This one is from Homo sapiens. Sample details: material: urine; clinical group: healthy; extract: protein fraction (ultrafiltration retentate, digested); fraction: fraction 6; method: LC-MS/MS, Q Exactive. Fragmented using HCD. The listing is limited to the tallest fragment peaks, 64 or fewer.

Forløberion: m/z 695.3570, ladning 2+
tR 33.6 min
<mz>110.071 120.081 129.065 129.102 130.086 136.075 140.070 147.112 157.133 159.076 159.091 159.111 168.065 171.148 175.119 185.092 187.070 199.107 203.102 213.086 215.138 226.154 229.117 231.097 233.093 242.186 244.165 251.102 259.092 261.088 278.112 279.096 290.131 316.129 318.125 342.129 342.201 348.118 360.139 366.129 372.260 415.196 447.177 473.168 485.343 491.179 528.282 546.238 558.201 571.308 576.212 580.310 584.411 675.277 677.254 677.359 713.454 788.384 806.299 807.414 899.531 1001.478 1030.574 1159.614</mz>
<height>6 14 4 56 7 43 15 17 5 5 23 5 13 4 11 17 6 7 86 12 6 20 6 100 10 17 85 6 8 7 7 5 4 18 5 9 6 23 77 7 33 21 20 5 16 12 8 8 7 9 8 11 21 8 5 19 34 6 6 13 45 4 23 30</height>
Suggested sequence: TEEMWEVLKPK - 99%
Mods: none; Molecular formula: C63H100N14O19S; Theoretical neutral mass: 1388.7010 Da; Precursor error: -1.1 ppm; Source protein: Di-N-acetylchitobiase (CTBS, Q01459); Residues: 371-381; Measured neutral mass: 1388.699 Da
Fragment annotation: 129.102 -> y1-H2O; 130.086 -> y1-NH3; 147.112 -> y1; 159.091 -> immonium W; 203.102 -> a2; 213.086 -> b2-H2O; 226.154 -> y2-H2O; 229.117 -> EV internal; 231.097 -> b2; 233.093 -> EM-CO internal; 242.186 -> LK internal; 244.165 -> y2; 259.092 -> EE internal; 261.088 -> EM internal; 290.131 -> MW-CO internal; 316.129 -> WE internal; 318.125 -> MW internal; 342.129 -> b3-H2O; 342.201 -> EVL internal; 360.139 -> b3; 372.260 -> y3; 415.196 -> WEV internal; 473.168 -> b4-H2O; 485.343 -> y4; 491.179 -> b4; 528.282 -> WEVL internal; 546.238 -> MWEV internal; 571.308 -> y9-H2O^2+; 576.212 -> EEMW internal; 580.310 -> y9^2+; 584.411 -> y5; 677.254 -> b5; 713.454 -> y6; 806.299 -> b6; 899.531 -> y7; 1030.574 -> y8; 1159.614 -> y9